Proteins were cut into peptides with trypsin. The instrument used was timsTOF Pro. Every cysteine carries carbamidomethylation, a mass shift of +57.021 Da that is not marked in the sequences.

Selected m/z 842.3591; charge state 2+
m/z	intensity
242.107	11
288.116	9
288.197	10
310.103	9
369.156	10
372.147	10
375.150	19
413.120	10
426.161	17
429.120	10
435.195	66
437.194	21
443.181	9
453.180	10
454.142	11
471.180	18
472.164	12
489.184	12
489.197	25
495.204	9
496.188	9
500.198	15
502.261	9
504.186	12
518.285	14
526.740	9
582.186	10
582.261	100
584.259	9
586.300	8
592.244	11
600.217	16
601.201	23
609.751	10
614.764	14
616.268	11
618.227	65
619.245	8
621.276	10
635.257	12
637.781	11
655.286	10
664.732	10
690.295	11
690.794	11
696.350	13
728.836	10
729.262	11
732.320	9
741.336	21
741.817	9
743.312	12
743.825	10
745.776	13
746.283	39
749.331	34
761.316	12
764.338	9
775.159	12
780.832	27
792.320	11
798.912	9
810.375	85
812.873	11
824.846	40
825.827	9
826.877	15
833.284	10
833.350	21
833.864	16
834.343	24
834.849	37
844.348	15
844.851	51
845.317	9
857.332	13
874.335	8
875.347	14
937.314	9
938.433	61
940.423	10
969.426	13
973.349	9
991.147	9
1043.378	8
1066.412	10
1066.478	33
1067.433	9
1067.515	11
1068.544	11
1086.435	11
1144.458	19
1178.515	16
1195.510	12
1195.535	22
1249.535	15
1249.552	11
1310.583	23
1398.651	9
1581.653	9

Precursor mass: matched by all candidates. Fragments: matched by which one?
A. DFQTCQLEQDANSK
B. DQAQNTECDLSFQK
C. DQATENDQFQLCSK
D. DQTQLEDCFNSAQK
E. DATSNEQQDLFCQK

DATSNEQQDLFCQK, labeled E. Matching b and y ions: 0 for A, 2 for B, 0 for C, 1 for D and 14 for E.

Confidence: very high, 99%
Peak annotations: 288.116 [b3+]; 372.147 [internal NEQ]; 375.150 [b4+]; 435.195 [y3+]; 471.180 [b5-H2O+]; 472.164 [b5-NH3+]; 489.197 [b5+]; 582.261 [y4+]; 600.217 [b6-H2O+]; 601.201 [b6-NH3+]; 618.227 [b6+]; 655.286 [y10++]; 690.295 [y11-NH3++]; 690.794 [y11-NH3++ M+1]; 729.262 [b7-NH3+]; 746.283 [b7+]; 749.331 [y12++]; 810.375 [y6+]; 833.350 [prec-H2O++]; 833.864 [prec-NH3++]; 857.332 [b8-NH3+]; 874.335 [b8+]; 938.433 [y7+]; 1066.478 [y8+]; 1178.515 [y9-NH3+]; 1195.535 [y9+]; 1249.535 [b11+]